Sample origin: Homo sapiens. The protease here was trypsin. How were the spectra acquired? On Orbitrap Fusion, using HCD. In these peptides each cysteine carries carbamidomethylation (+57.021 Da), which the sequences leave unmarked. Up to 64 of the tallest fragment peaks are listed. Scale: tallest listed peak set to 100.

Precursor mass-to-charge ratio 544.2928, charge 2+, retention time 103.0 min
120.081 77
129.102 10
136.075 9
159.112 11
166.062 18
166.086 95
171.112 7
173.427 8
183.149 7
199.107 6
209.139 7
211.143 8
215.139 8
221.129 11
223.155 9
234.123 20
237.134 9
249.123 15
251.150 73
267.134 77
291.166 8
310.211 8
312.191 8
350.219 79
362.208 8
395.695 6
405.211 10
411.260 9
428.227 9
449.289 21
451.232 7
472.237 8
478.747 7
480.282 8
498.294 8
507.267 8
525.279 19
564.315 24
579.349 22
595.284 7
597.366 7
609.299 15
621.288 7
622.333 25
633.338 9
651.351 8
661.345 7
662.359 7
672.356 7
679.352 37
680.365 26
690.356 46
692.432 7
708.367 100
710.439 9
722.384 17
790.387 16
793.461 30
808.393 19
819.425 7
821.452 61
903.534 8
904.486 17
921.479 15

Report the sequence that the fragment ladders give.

The precursor appears at m/z 544.2928 with charge 2+; its neutral mass is 1086.571 Da.

b ladder (N-terminus first), start = proton (1.007):
b2 251.150: +250.143 = a gap that fits H + L/I (order open)
b3 350.219: +99.069 = V
b4 449.289: +99.070 = V
b5 564.315: +115.026 = D
b6 651.351: +87.036 = S
b7 708.367: +57.016 = G
b8 821.452: +113.085 = L/I
Last b ion to whole peptide (MH+, less water): 248.12 = a gap that fits F + T (order open)

Together the steps give [gap 250.143]VVDSGL[gap 248.12], with each open stretch written as its mass. Any L could be I.

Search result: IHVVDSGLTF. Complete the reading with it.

- IH: calculated 250.143, observed 250.143
- TF: calculated 248.116, observed 248.12
Peptide mass: 1086.571 Da (calculated).

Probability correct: 99%
Assignments:
| m/z | ion |
|---|---|
| 120.081 | imm F |
| 166.086 | y1+ |
| 171.112 | internal GL |
| 209.139 | internal HV-CO |
| 215.139 | internal LT |
| 223.155 | a2+ |
| 237.134 | internal HV |
| 249.123 | y2-H2O+ |
| 251.150 | b2+ |
| 267.134 | y2+ |
| 350.219 | b3+ |
| 362.208 | y3-H2O+ |
| 449.289 | b4+ |
| 451.232 | internal HVVD |
| 478.747 | y9-H2O++ |
| 564.315 | b5+ |
| 621.288 | y6-H2O+ |
| 633.338 | b6-H2O+ |
| 651.351 | b6+ |
| 690.356 | b7-H2O+ |
| 708.367 | b7+ |
| 793.461 | a8+ |
| 819.425 | y8-H2O+ |
| 821.452 | b8+ |
| 904.486 | b9-H2O+ |